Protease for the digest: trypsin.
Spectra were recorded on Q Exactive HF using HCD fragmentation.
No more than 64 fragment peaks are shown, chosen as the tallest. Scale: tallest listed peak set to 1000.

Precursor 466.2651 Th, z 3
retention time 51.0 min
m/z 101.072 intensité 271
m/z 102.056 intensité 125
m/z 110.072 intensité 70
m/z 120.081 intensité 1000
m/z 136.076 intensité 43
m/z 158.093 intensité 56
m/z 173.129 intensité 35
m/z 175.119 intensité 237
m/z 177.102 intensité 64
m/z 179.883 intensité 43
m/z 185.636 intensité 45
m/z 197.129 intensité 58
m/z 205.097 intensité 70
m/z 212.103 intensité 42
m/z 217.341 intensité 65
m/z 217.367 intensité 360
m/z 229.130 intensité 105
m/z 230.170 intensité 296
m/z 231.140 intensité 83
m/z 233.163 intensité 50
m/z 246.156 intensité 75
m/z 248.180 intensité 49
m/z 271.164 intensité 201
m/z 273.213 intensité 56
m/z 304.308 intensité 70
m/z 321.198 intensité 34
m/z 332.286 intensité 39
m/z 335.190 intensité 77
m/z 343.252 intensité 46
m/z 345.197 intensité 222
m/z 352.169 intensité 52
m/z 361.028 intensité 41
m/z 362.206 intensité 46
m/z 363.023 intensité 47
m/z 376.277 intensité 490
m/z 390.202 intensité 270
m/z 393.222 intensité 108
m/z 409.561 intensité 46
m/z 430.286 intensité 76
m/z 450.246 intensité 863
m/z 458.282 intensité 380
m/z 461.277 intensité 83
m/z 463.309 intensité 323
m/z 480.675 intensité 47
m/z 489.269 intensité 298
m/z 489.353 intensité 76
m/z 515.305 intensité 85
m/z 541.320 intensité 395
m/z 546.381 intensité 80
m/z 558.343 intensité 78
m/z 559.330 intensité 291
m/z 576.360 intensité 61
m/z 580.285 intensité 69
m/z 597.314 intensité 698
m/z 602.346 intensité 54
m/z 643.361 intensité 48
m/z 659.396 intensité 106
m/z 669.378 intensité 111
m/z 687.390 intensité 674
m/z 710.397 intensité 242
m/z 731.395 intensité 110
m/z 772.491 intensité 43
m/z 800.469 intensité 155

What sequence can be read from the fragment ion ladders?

The precursor sits at m/z 466.2651 with charge 3+, so the neutral mass is 1395.773 Da.

y ladder (C-terminus first), start = water + proton (19.018):
y1 175.119: +156.101 = R
y2 246.156: +71.037 = A
y3 393.222: +147.066 = F
y4 450.246: +57.024 = G
y5 597.314: +147.068 = F
y6 710.397: +113.083 = L/I
How far from the last y ion to MH+? 686.38 = residues left unassigned

The b ions, taken from the N-terminus, build up from a proton (1.007):
b1 345.197: +344.190 = D with the terminal +229.16
b2 458.282: +113.085 = L/I
b3 559.330: +101.048 = T
b4 687.390: +128.060 = Q
b5 800.469: +113.079 = L/I

Assigned peptide [TMT6plex]-DLTQLFGFAR, theoretical mass 1395.771 Da. Note that the steps do not separate L from I.

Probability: 99%
Assigned peaks: 101.072 [Imm-Q], 120.081 [Imm-F], 158.093 [y1-NH3], 175.119 [y1], 177.102 [internal FG-CO], 205.097 [internal FG], 229.130 [y2-NH3], 230.170 [cleaved tag], 246.156 [y2], 345.197 [b1], 352.169 [internal FGF], 393.222 [y3], 430.286 [a2], 450.246 [y4], 458.282 [b2], 541.320 [b3-H2O], 559.330 [b3], 580.285 [y5-NH3], 597.314 [y5], 659.396 [a4], 669.378 [b4-H2O], 687.390 [b4], 710.397 [y6], 800.469 [b5]